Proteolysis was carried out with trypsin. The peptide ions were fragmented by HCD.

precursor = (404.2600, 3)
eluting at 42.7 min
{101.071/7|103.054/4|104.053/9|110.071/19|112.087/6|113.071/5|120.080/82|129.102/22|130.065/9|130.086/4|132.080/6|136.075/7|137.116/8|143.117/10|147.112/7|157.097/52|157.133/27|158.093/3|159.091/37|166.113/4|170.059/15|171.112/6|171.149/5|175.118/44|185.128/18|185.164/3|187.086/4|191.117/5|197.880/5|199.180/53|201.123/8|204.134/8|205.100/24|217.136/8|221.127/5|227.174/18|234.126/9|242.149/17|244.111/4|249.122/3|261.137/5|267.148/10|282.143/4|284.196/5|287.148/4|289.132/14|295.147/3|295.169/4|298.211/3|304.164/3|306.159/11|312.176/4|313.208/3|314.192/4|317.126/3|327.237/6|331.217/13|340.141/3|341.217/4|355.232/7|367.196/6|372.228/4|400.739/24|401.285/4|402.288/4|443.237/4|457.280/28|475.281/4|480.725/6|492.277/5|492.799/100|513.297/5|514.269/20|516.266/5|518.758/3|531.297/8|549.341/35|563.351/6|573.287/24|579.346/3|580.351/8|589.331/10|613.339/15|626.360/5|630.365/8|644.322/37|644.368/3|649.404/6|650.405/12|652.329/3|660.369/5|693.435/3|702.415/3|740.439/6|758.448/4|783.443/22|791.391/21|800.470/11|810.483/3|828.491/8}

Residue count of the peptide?
11 amino acid residues.

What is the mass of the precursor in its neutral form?
From (m/z − 1.00728) × 3 we get 1209.758 Da.

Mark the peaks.
* 175.118 = y1 +R
* 331.217 = y2 +R
* 166.113 = y2(2+)
* 531.297 = y4 +AE
* 630.365 = y5 +V
* 372.228 = y6(2+) +L
* 800.470 = y7 +G
* 400.739 = y7(2+)
* 457.280 = y8(2+) +L
* 492.799 = y9(2+) +A
* 549.341 = y10(2+) +L
* 227.174 = b2 +LL
* 298.211 = b3 +A
* 158.093 = y1-NH3
* 313.208 = y2-H2O
* 314.192 = y2-NH3
* 443.237 = y3-NH3
* 514.269 = y4-NH3
* 613.339 = y5-NH3
* 783.443 = y7-NH3
* 199.180 = a2
* 242.149 = int ALG
* 284.196 = int LGL
* 341.217 = int GLVA
* 355.232 = int LALG
* 112.087 = imm R-NH3

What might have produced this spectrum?
LLALGLVAERR
Assignment confidence: 0.90

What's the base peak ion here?
m/z: 492.799 | Ion: y9(2+) | Description: the last 9 residues (ALGLVAERR), charge 2+

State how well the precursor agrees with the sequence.
The expected m/z is 404.2592, making the error +2.0 ppm.